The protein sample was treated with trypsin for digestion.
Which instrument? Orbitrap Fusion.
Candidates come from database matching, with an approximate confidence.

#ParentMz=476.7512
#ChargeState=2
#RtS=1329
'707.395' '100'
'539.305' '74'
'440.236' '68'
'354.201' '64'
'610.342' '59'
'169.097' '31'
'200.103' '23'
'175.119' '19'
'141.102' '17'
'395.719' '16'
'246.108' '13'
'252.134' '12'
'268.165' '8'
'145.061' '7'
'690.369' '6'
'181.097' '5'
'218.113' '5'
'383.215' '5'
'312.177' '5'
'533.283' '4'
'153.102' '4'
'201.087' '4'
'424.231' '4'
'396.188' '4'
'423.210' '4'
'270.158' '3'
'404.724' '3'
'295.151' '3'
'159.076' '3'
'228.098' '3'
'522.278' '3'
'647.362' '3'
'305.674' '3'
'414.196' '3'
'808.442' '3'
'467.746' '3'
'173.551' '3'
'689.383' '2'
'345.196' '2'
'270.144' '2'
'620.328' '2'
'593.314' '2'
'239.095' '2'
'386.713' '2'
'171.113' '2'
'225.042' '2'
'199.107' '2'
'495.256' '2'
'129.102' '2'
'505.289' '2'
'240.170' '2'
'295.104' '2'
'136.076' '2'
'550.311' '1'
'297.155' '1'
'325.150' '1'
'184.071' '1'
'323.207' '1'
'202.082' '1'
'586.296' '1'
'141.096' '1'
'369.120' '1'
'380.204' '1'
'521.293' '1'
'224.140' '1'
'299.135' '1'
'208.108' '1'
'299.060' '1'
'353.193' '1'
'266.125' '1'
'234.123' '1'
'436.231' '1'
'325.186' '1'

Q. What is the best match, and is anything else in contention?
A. SGTPAVGAHR, probability 0.99

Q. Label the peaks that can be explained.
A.
- 141.102: int. PA-CO
- 145.061: b2
- 159.076: int. GT
- 169.097: int. PA
- 171.113: int. AV
- 175.119: y1
- 181.097: int. TP-H2O
- 199.107: int. TP
- 218.113: a3
- 228.098: b3-H2O
- 246.108: b3
- 252.134: int. TPA-H2O
- 266.125: int. GAH
- 268.165: int. PAV
- 270.144: int. TPA
- 270.158: y5^2+
- 295.151: y2-NH3
- 305.674: y6^2+
- 312.177: y2
- 325.150: b4-H2O
- 325.186: int. PAVG
- 354.201: y7^2+
- 383.215: y3
- 395.719: y8-H2O^2+
- 396.188: b5-H2O
- 404.724: y8^2+
- 414.196: b5
- 423.210: y4-NH3
- 424.231: y9-H2O^2+
- 440.236: y4
- 467.746: p-H2O^2+
- 495.256: b6-H2O
- 522.278: y5-NH3
- 533.283: int. PAVGAH
- 539.305: y5
- 593.314: y6-NH3
- 610.342: y6
- 690.369: y7-NH3
- 707.395: y7
- 808.442: y8

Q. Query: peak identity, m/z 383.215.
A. The signal at m/z 383.215 corresponds to y3, namely the last 3 residues (AHR), charge 1+.

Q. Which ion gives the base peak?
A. The ion observed at m/z 707.395 is y7. It represents the last 7 residues (PAVGAHR), charge 1+.

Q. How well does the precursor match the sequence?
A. The m/z calculates to 476.7516, so the error is -0.8 ppm.

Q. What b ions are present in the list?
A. b2, b3 and b5.